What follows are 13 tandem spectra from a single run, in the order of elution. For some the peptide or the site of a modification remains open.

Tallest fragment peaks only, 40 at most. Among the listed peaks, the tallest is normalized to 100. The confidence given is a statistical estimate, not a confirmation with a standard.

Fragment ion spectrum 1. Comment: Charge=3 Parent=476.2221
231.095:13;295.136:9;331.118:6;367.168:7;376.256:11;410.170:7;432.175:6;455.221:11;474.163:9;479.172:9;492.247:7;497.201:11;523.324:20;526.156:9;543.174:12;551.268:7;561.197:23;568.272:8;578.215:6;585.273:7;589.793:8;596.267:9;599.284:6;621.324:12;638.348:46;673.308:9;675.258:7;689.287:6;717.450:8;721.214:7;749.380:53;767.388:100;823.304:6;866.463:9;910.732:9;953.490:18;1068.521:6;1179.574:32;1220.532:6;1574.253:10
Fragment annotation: nothing assigned
What it could be: unidentified

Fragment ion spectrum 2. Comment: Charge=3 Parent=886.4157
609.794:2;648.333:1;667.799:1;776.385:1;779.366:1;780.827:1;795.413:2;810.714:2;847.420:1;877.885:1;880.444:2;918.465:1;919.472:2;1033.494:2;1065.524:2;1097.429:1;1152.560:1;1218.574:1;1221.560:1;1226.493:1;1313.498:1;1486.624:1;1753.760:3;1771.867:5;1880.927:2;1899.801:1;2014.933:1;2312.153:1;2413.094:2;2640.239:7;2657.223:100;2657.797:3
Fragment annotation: 648.333: y5, 776.385: y6, 847.420: y7, 918.465: y8, 1033.494: y9, 1218.574: y11, 609.794: y11^2, 1065.524: b10, 1152.560: b11, 919.472: y8 13C
What it could be:
1. LDQGNLHTSVSSAQGQDAAQSEEKR via the M+1 peak [very low, 30%]
2. LDQGNLHTSVSSAQ[Deamidated]GQDAAQSEEKR [very low, 25%]
3. LDQGN[Deamidated]LHTSVSSAQGQDAAQSEEKR [very low, 20%]
4. LDQ[Deamidated]GNLHTSVSSAQGQDAAQSEEKR [very low, 5%]
Taxon: Homo sapiens

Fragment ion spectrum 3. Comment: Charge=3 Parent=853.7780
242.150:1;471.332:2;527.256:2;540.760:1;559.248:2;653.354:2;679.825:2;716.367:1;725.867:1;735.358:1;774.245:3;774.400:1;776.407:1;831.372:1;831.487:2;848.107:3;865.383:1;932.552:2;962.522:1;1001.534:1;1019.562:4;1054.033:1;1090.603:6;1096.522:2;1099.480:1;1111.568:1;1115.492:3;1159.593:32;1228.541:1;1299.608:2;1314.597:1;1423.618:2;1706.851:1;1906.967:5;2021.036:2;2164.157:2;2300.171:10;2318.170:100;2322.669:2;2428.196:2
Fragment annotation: 471.332: y4, 831.487: y8, 932.552: y9, 1019.562: y10, 1090.603: y11, 1906.967: y19, 1054.033: y21^2, 2318.170: y24, 1159.593: y24^2, 242.150: b2, 653.354: b7, 1001.534: y20-H2O^2, 2300.171: y24-H2O, 2428.196: y25-H2O, 848.107: prec-NH3^3
What it could be:
1. LQPGGSLN[Deamidated]ANTSNTIASTSATTPVKK [very low, 35%]
2. LQPGGSLNAN[Deamidated]TSNTIASTSATTPVKK [very low, 25%]
3. LQPGGSLNANTSN[Deamidated]TIASTSATTPVKK [very low, 25%]
Taxon: Homo sapiens

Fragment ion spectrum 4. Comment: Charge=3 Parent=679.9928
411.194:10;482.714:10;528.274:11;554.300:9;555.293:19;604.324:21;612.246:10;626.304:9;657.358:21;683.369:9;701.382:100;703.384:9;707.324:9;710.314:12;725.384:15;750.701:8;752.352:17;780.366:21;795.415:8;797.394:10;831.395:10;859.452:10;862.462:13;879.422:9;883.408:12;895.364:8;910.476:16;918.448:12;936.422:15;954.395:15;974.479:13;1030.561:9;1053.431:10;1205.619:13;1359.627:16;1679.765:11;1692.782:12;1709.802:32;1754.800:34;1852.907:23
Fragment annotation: 604.324: y6, 701.382: y7, 859.452: y9, 974.479: y10, 683.369: y7-H2O, 528.274: y11-H2O^2, 1679.765: y17-NH3
What it could be:
1. GQVGGQVSVEVDSAPGTDLAK and an aluminium ion in place of three protons (+23.958 Da), position not fixed by the fragments [low, 40%]

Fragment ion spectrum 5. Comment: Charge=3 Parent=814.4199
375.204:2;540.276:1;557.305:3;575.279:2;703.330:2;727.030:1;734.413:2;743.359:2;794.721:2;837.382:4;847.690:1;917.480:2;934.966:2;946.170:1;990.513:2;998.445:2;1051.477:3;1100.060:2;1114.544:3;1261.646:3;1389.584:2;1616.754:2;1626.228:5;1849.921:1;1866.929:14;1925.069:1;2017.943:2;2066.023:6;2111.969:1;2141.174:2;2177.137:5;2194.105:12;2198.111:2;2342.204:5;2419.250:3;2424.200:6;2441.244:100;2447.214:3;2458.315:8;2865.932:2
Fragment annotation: 837.382: y7, 1261.646: y11, 1866.929: y16, 990.513: y17^2, 2342.204: y20, 375.204: b3, 2198.111: b19, 1849.921: y16-NH3, 2177.137: y19-H2O, 557.305: b5-H2O, 2441.244: prec
What it could be:
1. VFQSLPHENKPLTLSNYQTN[Ammonia-loss]K [very low, 15%]
2. VFQSLPHENKPLTLSN[Ammonia-loss]YQTNK [very low, 15%]

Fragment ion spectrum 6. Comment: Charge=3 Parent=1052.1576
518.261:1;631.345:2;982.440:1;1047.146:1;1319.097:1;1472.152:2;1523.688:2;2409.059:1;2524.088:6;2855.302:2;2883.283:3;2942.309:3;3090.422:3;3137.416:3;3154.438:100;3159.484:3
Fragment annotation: 1523.688: y14, 2524.088: y24, 1319.097: y25^2, 2855.302: y27, 2942.309: y28, 518.261: b5, 631.345: b6, 2883.283: b28, 3154.438: prec
What it could be:
1. VLSAM[Oxidation]INSNDDN[Deamidated]GVLAGNWSGTYTGGRDPR [very low, 30%]
2. VLSAM[Oxidation]IN[Deamidated]SNDDNGVLAGNWSGTYTGGRDPR [very low, 20%]
3. VLSAM[Oxidation]INSN[Deamidated]DDNGVLAGNWSGTYTGGRDPR [very low, 5%]

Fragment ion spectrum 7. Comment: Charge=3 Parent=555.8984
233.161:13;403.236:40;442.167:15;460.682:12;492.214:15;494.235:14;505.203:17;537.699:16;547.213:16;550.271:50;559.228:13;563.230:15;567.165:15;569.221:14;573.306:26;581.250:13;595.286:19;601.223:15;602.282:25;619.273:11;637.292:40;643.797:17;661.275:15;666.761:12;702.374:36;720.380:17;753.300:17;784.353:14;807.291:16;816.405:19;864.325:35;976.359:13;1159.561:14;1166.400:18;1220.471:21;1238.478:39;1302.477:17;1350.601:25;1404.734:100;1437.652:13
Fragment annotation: 403.236: y3, 550.271: y4, 637.292: y5, 784.353: y6, 581.250: b5, 753.300: b7, 563.230: b5-H2O, 864.325: b8-H2O
What it could be:
1. DSLLQDGEFSM[Oxidation]DLR plus an aluminium ion in place of three protons (+23.958 Da), site not determined [low, 40%]

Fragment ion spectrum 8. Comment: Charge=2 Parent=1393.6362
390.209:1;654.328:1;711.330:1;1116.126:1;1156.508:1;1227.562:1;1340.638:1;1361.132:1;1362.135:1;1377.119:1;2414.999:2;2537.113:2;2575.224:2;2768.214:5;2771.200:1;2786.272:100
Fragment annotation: 390.209: y4, 654.328: y6, 711.330: y7, 1156.508: y11, 1227.562: y12, 1340.638: y13, 2537.113: b25-H2O
What it could be:
1. VLSAM[Oxidation]INSNDDNGVLAGN[Deamidated]WSGTYTGGR [low, 55%]

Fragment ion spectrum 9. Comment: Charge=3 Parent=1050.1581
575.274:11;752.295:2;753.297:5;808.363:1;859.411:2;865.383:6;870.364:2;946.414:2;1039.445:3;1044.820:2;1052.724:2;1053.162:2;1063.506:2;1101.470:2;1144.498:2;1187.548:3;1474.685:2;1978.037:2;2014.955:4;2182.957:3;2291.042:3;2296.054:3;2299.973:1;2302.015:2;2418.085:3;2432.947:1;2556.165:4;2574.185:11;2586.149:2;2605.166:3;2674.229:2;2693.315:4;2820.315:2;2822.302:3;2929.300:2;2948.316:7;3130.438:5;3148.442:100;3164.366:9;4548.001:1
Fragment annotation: nothing assigned
What it could be: none found

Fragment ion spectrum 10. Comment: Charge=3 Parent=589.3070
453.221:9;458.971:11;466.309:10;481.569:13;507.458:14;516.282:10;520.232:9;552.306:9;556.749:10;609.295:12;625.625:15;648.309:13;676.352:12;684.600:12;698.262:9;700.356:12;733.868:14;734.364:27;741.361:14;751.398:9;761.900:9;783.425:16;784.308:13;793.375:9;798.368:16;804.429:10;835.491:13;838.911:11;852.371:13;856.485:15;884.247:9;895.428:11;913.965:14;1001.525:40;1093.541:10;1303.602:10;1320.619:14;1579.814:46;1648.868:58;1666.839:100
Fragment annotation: 783.425: y7, 1001.525: y9, 676.352: y12^2, 733.868: y13^2, 1579.814: y14, 1666.839: y15, 895.428: b8-NH3, 453.221: int HFAP
What it could be:
1. VSLDVNHFAPDELT[Dehydrated]VK [very low, 15%]
2. VSLDVNHFAPD[Dehydrated]ELTVK [very low, 15%]
3. VSLDVNHFAPDE[Dehydrated]LTVK [very low, 10%]

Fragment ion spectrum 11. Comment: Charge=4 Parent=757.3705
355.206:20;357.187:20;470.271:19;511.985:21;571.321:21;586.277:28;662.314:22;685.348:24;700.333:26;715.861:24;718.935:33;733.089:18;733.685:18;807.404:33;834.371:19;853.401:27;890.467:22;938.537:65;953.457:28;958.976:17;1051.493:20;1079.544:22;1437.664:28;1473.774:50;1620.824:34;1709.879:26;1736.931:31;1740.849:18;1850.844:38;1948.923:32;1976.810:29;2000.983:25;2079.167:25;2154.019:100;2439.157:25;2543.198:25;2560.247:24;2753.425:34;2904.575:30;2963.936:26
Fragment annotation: nothing assigned
What it could be: unassigned

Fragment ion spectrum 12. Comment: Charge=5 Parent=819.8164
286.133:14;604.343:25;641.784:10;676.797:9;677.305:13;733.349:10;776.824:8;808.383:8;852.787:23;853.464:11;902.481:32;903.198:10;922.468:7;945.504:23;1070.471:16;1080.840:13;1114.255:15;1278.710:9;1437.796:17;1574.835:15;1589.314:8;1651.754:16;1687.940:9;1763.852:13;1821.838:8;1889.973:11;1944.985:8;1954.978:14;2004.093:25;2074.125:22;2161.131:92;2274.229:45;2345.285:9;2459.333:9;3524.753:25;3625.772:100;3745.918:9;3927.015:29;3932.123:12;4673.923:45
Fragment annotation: nothing assigned
What it could be: unknown

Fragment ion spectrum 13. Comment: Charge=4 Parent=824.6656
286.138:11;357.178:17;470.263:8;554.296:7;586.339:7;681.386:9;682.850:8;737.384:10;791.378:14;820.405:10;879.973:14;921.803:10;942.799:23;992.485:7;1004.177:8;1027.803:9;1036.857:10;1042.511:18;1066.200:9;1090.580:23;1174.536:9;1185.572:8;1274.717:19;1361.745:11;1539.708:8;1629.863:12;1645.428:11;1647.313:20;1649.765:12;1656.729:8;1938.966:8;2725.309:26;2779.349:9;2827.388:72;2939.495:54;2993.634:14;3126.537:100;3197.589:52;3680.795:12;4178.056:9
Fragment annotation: nothing assigned
What it could be: no reliable match

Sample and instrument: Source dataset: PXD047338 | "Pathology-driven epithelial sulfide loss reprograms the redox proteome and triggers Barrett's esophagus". The material is from Homo sapiens. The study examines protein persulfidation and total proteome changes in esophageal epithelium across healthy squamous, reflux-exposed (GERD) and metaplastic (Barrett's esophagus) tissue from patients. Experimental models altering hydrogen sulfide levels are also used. The sample: material: esophageal biopsy. Protease for the digest: trypsin. Acquisition was done on timsTOF Pro 2.